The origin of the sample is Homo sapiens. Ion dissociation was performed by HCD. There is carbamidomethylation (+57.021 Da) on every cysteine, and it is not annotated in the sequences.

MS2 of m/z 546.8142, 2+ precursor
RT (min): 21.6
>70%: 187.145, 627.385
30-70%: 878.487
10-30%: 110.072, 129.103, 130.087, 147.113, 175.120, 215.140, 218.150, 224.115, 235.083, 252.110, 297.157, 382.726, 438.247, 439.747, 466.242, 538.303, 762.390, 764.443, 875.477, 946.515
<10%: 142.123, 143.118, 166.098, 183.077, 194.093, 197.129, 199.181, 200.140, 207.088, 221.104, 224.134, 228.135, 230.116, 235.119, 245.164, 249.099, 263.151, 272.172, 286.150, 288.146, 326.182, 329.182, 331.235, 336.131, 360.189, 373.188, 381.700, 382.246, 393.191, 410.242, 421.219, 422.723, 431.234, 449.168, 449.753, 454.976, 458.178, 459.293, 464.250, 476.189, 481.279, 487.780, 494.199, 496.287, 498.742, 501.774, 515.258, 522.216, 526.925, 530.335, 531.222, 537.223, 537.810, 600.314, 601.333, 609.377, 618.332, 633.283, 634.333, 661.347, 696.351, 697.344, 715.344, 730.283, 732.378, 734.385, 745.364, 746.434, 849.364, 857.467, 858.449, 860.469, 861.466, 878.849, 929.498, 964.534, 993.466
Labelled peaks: 147.113: y1, 218.150: y2, 331.235: y3, 459.293: y4, 530.335: y5, 627.385: y6, 764.443: y7, 382.726: y7++, 878.487: y8, 439.747: y8++, 496.287: y9++, 215.140: b2, 329.182: b3, 466.242: b4, 634.333: b6, 762.390: b7, 381.700: b7++, 875.477: b8, 438.247: b8++, 946.515: b9, 129.103: y1-H2O, 130.087: y1-NH3, 200.140: y2-H2O, 861.466: y8-NH3, 431.234: y8-NH3++, 487.780: y9-NH3++, 197.129: b2-H2O, 745.364: b7-NH3, 373.188: b7-NH3++, 857.467: b8-H2O, 858.449: b8-NH3, 187.145: a2, 537.810: parent-H2O++, 538.303: parent-NH3++, 224.115: internal NH-CO, 228.135: internal IN, 235.119: internal HP, 252.110: internal NH, 297.157: internal PAQ, 410.242: internal PAQL, 481.279: internal PAQLA, 110.072: H immonium
Best candidate: TINHPAQLAK [0.99]
Calculated monoisotopic mass: 1091.6087 Da
Precursor error: +4.7 ppm
Intensity explained: 78%
From protein: Voltage-dependent L-type calcium channel subunit beta-3 (CACNB3, P54284)
Residues: 273-282
Order not fixed by the main ion series: none